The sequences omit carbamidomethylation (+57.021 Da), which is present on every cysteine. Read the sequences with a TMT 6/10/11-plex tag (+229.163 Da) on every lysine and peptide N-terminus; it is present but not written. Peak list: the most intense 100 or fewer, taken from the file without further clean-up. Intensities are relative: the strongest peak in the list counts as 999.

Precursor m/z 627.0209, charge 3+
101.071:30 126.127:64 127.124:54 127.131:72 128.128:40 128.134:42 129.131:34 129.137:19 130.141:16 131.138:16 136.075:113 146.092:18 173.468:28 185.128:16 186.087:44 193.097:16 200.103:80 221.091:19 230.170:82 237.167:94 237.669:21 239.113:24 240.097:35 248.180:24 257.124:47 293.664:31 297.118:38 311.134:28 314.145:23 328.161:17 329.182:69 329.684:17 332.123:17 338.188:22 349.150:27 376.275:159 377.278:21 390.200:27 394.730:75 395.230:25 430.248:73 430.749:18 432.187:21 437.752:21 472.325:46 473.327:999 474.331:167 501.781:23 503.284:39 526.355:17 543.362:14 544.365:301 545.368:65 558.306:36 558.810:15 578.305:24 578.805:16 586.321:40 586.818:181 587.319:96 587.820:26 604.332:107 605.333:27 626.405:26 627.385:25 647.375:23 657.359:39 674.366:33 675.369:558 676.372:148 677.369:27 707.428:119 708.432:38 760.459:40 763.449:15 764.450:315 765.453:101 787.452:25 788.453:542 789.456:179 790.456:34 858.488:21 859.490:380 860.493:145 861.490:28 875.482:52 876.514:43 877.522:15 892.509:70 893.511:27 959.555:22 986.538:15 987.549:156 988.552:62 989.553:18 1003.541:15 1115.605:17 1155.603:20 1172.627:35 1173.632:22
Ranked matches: {"CLTALAQQGYAPK": "high, 99%"}
Calculated mass: 1878.0439 Da; Precursor error: -1.6 ppm; Explained intensity: 83%; Cleavages seen: 12 of 12; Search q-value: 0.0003; Species: Chaetomium thermophilum; Neutral mass: 1878.041 Da
Labelled peaks:
- immonium Q, 101.07
- tag reporter, 126.13
- tag reporter, 127.12
- tag reporter, 127.13
- tag reporter, 128.13
- tag reporter, 128.13
- tag reporter, 129.13
- tag reporter, 129.14
- tag reporter, 130.14
- tag reporter, 131.14
- immonium Y, 136.08
- AL internal, 185.13
- QG internal, 186.09
- GY-CO internal, 193.10
- AQ internal, 200.10
- GY internal, 221.09
- cleaved tag, 230.17
- y2²⁺, 237.17
- y2²⁺ 13C, 237.67
- QQ internal, 257.12
- QQG internal, 314.15
- AQQ internal, 328.16
- QGY internal, 349.15
- y1, 376.28
- y1 13C, 377.28
- b1, 390.20
- y2, 473.33
- y2 13C, 474.33
- b2, 503.28
- y3-H2O, 526.36
- y3, 544.37
- y3 13C, 545.37
- b3-H2O, 586.32
- b3, 604.33
- b3 13C, 605.33
- a4, 647.38
- b4-H2O, 657.36
- b4, 675.37
- b4 13C, 676.37
- b4 13C2, 677.37
- y4, 707.43
- y4 13C, 708.43
- a5, 760.46
- y5, 764.45
- y5 13C, 765.45
- b5, 788.45
- b5 13C, 789.46
- b5 13C2, 790.46
- b6, 859.49
- b6 13C, 860.49
- b6 13C2, 861.49
- y6-NH3, 875.48
- y6, 892.51
- y6 13C, 893.51
- a7, 959.56
- b7, 987.55
- b7 13C, 988.55
- b7 13C2, 989.55
- y7-NH3, 1003.54
- b8, 1115.61
- b9-NH3, 1155.60
- b9, 1172.63
- b9 13C, 1173.63

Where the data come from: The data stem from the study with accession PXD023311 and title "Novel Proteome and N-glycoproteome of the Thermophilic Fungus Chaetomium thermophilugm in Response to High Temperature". Taxon: Thermochaetoides thermophila. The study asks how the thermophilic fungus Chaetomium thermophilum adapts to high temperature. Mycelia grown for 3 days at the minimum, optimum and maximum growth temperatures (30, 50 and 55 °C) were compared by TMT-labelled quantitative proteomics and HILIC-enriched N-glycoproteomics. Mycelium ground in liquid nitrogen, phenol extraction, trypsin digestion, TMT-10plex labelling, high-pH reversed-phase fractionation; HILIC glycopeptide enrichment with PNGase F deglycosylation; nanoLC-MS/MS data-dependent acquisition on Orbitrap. Conditions of this sample: strain: CGMCC 3.17990; material: mycelium; medium: CCM medium; time: 3 days growth; temperature: 30, 50 and 55 °C mixed in one TMT set; fraction: 6. Digestion: trypsin. Instrument: Q Exactive Plus; fragmentation: HCD.